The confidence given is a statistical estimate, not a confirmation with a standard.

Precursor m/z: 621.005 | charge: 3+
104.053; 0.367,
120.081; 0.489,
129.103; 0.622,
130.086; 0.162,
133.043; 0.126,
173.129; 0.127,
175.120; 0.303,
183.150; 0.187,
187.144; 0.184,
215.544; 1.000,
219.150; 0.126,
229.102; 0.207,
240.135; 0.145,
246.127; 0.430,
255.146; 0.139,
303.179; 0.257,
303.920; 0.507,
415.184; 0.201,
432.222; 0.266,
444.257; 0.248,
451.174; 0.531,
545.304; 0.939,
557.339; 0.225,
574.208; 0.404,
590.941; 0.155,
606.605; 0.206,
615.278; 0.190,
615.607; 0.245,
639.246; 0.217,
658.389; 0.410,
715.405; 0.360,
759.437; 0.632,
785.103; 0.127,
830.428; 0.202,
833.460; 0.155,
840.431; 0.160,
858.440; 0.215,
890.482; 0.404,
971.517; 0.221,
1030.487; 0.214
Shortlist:
  EKVLMQELMTLIEQR | 99%
Modified residues: none
Bonds covered: 8 of 14
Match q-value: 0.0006
Observed mass: 1859.993 Da
Ions assigned: y4 545.304; y6 759.437; y5 658.389; y7 890.482; imm M 104.053; b12++ 715.405; y1 175.120; y3 432.222; y2 303.179; b8 971.517; b7 858.440; b7-H2O 840.431; b2-H2O 240.135

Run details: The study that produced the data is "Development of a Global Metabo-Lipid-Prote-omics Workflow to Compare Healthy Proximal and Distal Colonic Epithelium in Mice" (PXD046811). Sample organism: Mus musculus. Recorded for this sample: genotype: wild type; health: healthy. Proteins were digested with trypsin. Acquired on Q Exactive HF-X with HCD.